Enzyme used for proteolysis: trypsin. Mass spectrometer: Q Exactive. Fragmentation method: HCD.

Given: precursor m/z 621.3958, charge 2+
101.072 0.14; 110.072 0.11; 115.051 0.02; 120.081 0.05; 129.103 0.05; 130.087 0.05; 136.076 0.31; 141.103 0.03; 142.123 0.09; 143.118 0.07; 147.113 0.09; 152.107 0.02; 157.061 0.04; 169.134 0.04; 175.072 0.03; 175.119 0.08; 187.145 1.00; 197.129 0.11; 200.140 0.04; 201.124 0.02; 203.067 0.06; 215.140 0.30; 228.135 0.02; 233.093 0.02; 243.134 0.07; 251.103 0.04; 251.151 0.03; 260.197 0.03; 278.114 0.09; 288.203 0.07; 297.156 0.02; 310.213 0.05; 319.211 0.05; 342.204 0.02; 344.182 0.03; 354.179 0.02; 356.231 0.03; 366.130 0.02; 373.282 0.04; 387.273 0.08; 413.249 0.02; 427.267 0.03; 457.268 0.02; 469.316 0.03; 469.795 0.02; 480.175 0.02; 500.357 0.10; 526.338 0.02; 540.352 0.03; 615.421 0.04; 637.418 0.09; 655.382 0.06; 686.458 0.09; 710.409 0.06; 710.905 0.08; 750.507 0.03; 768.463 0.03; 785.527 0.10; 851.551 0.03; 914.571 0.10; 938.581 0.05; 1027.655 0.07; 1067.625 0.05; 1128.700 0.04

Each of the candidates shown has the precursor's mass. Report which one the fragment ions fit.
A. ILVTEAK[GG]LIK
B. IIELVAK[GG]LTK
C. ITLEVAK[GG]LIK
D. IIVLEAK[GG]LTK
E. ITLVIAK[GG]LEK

C
Count of matched b and y ions: 6 for A, 2 for B, 11 for C, 2 for D and 5 for E.

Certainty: firm
Fragment annotation:
y1 147.11
y2 260.20
y3 373.28
y4 615.42
y5 686.46
y6 785.53
y7 914.57
y8 1027.66
y9 1128.70
b2 215.14
b4 457.27
y1-H2O 129.10
y1-NH3 130.09
b2-H2O 197.13
b3-H2O 310.21
a2 187.15
int LE 243.13
int LEV 342.20
int TLE 344.18
int K[GG]L 356.23
int VAK[GG] 413.25
int AK[GG]L 427.27
int K[GG]LI 469.32
int VAK[GG]L 526.34
int AK[GG]LI 540.35